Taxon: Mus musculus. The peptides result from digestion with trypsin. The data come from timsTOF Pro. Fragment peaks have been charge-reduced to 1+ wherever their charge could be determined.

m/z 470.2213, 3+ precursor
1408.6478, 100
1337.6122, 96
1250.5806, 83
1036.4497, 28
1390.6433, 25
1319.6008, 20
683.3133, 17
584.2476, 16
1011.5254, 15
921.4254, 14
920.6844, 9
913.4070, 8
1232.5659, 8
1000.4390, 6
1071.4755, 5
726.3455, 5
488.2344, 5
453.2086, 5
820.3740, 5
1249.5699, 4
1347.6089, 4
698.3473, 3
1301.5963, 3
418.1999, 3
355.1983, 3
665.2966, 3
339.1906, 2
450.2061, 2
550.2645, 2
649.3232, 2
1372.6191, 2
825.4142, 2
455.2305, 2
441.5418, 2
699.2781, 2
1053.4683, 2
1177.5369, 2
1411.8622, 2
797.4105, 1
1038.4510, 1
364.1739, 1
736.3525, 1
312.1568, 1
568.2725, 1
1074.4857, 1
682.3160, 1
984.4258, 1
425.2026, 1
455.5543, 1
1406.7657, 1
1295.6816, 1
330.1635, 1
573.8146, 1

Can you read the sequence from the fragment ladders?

The uncharged mass of the precursor at m/z 470.2213 (3+) is 1407.642 Da.

With water plus a proton (19.018) as the starting point, the y ladder from the C-terminus reads:
y? 453.2086: +434.1908 = a gap, not read here
y? 584.2476: +131.0390 = M
y? 683.3133: +99.0657 = V
y? 820.3740: +137.0607 = H
y? 921.4254: +101.0514 = T
y? 1036.4497: +115.0243 = D
y? 1250.5806: +214.1309 = a gap consistent with L/I + T
y? 1337.6122: +87.0316 = S
Step from the final y ion to the whole peptide (MH+): 71.04 = A

b-ion ladder, read starting at the N-terminus, from a single proton (1.007):
b? 488.2344: +487.2271 = a gap, not read here
b? 726.3455: +238.1111 = a gap consistent with H + T
b? 825.4142: +99.0687 = V
b? 1071.4755: +246.0613 = a gap consistent with D + M
Step from the final b ion to the whole peptide (MH+ - H2O): 319.16 = a gap consistent with R + Y

Joining the ladders at b 1071.4755 and y 453.2086: 115.03 = D

So far the sequence reads AS[gap 214.1309]DTHVMD[gap 319.16], with masses in place of the unread parts.

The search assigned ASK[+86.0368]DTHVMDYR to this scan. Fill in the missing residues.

Gap 214.1309 -> K[+86.0368] (214.132)
Gap 319.16 -> YR (319.164)
Total: 1407.645 Da calculated, 1407.642 Da from the precursor.

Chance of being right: 0.90
Fragment ions:
y3 453.2086
y4 584.2476
y5 683.3133
y6 820.3740
y7 921.4254
y8 1036.4497
y9 1250.5806
y10 1337.6122
b4 488.2344
b6 726.3455
b7 825.4142
b9 1071.4755
y9-18 1232.5659
y10-18 1319.6008
b3-18 355.1983
b9-18 1053.4683
a6 698.3473
a7 797.4105
parent 1408.6478
internal-K[+86.0368]D 330.1635
internal-K[+86.0368]DTH 568.2725